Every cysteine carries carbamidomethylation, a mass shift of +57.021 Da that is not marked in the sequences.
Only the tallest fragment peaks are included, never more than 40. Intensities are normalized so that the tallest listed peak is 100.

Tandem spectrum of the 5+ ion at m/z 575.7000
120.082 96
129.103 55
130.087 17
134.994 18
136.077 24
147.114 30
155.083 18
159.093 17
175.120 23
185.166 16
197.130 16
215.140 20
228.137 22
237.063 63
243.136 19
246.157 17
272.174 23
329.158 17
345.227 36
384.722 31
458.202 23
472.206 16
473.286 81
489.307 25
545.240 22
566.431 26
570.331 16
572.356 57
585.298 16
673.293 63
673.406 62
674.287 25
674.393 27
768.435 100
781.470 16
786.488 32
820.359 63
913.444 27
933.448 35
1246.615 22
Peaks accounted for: 175.12 = y1 +R; 246.16 = y2 +A; 345.23 = y3 +V; 473.29 = y4 +Q; 572.36 = y5 +V; 673.41 = y6 +T; 786.49 = y7 +L; 329.16 = b3 +RGD; 458.20 = b4 +E; 545.24 = b5 +S; 673.29 = b6 +Q; 820.36 = b7 +F; 933.45 = b8 +L; 1246.62 = b11 +LQ(deam)A; 570.33 = y10-H2O(2+); 155.08 = internal PG; 197.13 = internal LT-H2O; 215.14 = internal LT; 228.14 = internal VQ; 243.14 = internal LQ(deam); 472.21 = internal PGSTE; 120.08 = imm(F)
Putative IDs:
- RGDESQFLLQ(deam)APGSTELEELTVQVAR	0.98
Chemical formula: C123H200N34O45; Monoisotopic mass: 2873.4407 Da; Matched intensity: 58%; Backbone bonds with an ion: 14 of 25; Source protein: Cilia- and flagella-associated protein 298 (CFAP298, P57076); Precursor neutral mass: 2873.464 Da; Residues whose order the peaks leave open: R1-D3, L9-A11, P12-E19

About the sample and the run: Sample source (organism): Homo sapiens. The digesting enzyme was trypsin. Fragmentation technique: HCD.